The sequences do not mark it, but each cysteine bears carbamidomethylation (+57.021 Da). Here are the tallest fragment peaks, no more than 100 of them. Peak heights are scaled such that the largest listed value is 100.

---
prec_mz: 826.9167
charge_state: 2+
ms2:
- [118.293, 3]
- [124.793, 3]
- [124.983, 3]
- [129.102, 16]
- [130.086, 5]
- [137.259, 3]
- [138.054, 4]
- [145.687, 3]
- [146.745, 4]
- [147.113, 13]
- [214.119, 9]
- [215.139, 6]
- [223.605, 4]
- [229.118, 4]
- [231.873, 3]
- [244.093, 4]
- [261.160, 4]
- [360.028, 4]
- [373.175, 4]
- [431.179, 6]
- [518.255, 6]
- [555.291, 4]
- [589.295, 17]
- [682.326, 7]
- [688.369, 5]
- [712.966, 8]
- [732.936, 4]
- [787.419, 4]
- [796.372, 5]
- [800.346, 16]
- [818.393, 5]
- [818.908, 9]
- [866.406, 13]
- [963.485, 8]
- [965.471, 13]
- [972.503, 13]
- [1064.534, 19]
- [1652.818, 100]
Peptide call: (+27.99)-LSSDLHNAVVAQNEK
Chance of being right: 60%
Not ruled out: LS(+27.99)SDLHNAVVAQNEK - 30%; something else - 10%
Precursor neutral mass: 1651.819 Da
Assigned peaks (top candidate): {"129.102": "y1-H2O", "130.086": "y1-NH3", "147.113": "y1", "229.118": "b2", "373.175": "y3-NH3", "431.179": "b4", "518.255": "y4", "555.291": "y10^2", "589.295": "y5", "688.369": "y6", "787.419": "y7", "818.393": "prec-NH3^2", "866.406": "b8", "965.471": "b9", "972.503": "y9", "1064.534": "b10", "1652.818": "prec"}

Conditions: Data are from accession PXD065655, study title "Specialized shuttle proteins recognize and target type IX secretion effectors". This sample is of Flavobacterium johnsoniae origin. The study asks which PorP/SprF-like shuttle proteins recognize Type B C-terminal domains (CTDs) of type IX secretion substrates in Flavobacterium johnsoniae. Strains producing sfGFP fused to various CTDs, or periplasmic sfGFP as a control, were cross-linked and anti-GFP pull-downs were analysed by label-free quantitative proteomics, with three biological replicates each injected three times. The sample: strain: CJ1827 (streptomycin-resistant derivative of ATCC 17061); material: cell lysate; medium: Casitone Yeast Extract (CYE); extract: anti-GFP co-immunoprecipitation after DSSO cross-linking. Digestion of the proteins employed trypsin. Measured on Q Exactive Plus. Peaks come from MaxQuant's processed lists, in which most multiply charged fragments are given as 1+.